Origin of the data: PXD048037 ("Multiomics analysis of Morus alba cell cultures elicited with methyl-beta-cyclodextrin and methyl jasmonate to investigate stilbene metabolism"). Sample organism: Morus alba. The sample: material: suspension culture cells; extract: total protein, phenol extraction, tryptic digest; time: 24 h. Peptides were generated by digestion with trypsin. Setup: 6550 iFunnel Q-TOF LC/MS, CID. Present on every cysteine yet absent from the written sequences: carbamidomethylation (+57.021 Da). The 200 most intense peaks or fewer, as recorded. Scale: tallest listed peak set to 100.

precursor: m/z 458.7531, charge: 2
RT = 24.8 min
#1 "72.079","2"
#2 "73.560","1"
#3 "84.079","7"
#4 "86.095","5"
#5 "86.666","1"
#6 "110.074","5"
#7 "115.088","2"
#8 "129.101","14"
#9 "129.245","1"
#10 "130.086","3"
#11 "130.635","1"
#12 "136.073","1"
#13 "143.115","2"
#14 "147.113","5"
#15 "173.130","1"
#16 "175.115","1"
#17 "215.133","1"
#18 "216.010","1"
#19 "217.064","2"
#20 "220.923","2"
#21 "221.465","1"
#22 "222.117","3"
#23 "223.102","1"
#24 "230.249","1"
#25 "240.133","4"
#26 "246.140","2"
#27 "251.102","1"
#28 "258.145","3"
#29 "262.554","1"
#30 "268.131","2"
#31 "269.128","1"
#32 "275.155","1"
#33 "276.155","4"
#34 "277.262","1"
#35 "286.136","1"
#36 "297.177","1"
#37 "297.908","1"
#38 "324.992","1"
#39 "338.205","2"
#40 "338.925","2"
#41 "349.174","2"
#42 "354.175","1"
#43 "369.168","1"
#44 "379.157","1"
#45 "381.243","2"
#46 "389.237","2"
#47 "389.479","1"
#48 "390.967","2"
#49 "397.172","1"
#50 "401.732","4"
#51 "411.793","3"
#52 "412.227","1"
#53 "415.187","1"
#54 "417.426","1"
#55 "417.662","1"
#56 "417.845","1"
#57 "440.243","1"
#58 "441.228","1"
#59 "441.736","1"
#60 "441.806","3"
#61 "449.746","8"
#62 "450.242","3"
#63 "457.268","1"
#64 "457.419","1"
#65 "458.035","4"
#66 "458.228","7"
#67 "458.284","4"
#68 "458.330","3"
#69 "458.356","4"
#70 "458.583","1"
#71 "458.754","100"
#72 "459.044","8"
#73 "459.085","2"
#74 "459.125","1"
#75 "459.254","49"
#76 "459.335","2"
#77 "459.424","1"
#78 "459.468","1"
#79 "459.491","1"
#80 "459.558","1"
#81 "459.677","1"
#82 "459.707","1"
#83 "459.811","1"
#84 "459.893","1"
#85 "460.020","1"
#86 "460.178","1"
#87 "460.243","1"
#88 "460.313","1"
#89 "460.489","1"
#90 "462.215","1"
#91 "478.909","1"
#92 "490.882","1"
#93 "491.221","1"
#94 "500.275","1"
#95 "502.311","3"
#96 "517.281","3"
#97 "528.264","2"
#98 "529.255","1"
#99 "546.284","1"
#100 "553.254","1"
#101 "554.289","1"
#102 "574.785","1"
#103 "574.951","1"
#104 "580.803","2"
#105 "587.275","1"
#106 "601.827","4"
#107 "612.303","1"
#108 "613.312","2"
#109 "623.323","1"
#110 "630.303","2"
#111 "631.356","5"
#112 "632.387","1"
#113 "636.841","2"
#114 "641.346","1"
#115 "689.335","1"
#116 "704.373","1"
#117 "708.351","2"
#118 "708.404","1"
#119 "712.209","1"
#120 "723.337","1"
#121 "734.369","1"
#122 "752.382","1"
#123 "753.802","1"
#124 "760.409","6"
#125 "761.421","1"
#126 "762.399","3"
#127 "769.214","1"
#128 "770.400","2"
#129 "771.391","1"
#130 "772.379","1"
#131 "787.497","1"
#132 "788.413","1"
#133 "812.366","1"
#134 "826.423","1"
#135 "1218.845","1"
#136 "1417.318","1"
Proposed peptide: [Formyl]-KEELLEK
Certainty: 0.85
Close rivals: none in contention
Chemical formula: C40H69N9O15
Theoretical neutral mass: 915.4913 Da
Share of listed intensity explained: 46%
Bonds covered: 6 of 6
Neutral mass: 915.492 Da
Interpreted peaks: y1 (147.113); y2 (276.155); y3 (389.237); y5 (631.356); y6 (760.409); b2 (286.136); b3 (415.187); b4 (528.264); b5 (641.346); b6 (770.400); y1-17 (130.086); b2-18 (268.131); b3-18 (397.172); b6-18 (752.382); a1 (129.101); a2 (258.145); precursor-18(2+) (449.746); precursor-17(2+) (450.242); precursor(2+) (458.754); immonium K-17 (84.079); immonium L/I (86.095)